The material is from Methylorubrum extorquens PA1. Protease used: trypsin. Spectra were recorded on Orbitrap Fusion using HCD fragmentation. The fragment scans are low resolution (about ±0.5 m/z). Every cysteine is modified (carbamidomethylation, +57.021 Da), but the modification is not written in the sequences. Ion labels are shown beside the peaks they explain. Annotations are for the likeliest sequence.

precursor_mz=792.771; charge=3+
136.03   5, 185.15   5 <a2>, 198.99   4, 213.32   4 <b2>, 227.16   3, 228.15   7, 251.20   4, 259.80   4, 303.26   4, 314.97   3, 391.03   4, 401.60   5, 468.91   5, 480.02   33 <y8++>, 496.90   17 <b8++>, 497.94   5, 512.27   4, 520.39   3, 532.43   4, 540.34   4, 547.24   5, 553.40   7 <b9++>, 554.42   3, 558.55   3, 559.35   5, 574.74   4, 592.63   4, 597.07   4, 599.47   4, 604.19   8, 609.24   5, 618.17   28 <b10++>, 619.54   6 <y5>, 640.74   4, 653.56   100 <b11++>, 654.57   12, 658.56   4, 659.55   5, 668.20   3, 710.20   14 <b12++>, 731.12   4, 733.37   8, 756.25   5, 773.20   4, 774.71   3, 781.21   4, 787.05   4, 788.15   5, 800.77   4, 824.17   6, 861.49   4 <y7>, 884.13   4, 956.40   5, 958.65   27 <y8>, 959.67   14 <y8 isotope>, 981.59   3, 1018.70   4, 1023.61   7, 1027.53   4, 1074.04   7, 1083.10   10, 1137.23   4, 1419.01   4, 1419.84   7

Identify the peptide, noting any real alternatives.
LVEIHREDIEALPELMSLLR
Estimated probability: 99%
Other possibilities: none

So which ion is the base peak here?
The peak at m/z 653.56 is b11++: the first 11 residues (LVEIHREDIEA), charge 2+.

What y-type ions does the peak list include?
y5, y7 and y8.

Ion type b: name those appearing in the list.
b2, b8, b9, b10, b11 and b12.

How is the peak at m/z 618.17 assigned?
The peak at m/z 618.17 belongs to b10++, i.e. the first 10 residues (LVEIHREDIE), charge 2+.